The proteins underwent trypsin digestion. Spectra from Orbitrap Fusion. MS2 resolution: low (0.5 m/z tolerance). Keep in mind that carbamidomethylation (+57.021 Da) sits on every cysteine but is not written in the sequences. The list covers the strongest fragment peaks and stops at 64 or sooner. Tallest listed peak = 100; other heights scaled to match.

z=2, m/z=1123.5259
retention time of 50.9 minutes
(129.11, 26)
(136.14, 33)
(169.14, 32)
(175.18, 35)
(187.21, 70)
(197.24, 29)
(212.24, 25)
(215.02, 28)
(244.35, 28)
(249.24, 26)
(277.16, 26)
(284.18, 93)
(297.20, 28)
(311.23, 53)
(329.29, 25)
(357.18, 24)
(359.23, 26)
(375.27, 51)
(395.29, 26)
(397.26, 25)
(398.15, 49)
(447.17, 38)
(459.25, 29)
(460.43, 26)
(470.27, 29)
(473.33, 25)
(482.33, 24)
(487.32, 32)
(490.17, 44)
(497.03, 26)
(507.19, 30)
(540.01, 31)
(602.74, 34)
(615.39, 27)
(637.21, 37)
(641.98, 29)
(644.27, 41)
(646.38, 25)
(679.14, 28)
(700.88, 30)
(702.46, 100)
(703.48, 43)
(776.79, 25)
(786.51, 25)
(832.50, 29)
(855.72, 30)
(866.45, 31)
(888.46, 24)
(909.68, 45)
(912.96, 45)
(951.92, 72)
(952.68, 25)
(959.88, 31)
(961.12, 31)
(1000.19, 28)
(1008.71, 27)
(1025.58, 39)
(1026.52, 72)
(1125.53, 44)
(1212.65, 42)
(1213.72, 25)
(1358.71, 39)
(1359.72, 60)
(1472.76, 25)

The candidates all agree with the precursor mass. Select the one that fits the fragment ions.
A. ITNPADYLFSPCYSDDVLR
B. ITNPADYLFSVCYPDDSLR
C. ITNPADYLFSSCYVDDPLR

B, namely ITNPADYLFSVCYPDDSLR. In terms of matched b and y ions, the counts are 7 for A, 11 for B and 8 for C.

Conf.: 99%
Identified fragments: imm. Y = 136.14 | y1 = 175.18 | a2 = 187.21 | b2-H2O = 197.24 | b3-H2O = 311.23 | b3 = 329.29 | y3 = 375.27 | y4-NH3 = 473.33 | y6 = 702.46 | y6 isotope = 703.48 | b8 = 888.46 | y8 = 1025.58 | y11 = 1358.71